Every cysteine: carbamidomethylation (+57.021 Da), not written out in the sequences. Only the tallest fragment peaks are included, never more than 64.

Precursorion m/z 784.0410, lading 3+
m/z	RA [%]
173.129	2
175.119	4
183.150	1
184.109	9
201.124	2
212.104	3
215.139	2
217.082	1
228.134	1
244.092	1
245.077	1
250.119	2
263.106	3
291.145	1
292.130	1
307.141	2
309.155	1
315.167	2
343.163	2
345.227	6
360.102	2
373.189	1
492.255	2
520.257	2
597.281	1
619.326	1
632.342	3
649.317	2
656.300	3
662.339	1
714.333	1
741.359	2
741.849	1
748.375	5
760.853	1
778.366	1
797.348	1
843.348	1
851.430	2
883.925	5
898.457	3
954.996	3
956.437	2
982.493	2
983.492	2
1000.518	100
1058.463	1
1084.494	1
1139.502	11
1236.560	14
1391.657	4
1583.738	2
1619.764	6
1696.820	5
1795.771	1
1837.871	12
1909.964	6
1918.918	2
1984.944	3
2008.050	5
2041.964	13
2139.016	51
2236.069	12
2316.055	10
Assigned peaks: 175.119 = y1, 345.227 = y3, 632.342 = y6, 1000.518 = y9, 1391.657 = y12, 760.853 = y13++, 1619.764 = y14, 883.925 = y15++, 1837.871 = y16, 1984.944 = y17, 2041.964 = y18, 2139.016 = y19, 2236.069 = y20, 212.104 = b2, 309.155 = b3, 983.492 = y9-NH3, 492.255 = y9-NH3++, 291.145 = b3-H2O, 292.130 = b3-NH3, 184.109 = a2, 778.366 = parent-NH3+++, 217.082 = internal-TD, 245.077 = internal-ED, 373.189 = internal-PGFA, 520.257 = internal-PGFAF, 619.326 = internal-PGFAFV, 656.300 = internal-PRDATD
Suggested sequence: NPPGFAFVEFEDPRDATDAVR [99%]
PTMs: none
Molecular formula: C105H152N28O34
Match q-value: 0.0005

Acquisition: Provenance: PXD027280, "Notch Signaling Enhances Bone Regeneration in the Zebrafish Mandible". Source organism: Danio rerio. The sample: material: regenerating mandible tissue. Cleavage enzyme: trypsin. Instrument of acquisition: Q Exactive HF. The peak lists were processed by MaxQuant, which moves fragments of known charge to their 1+ m/z.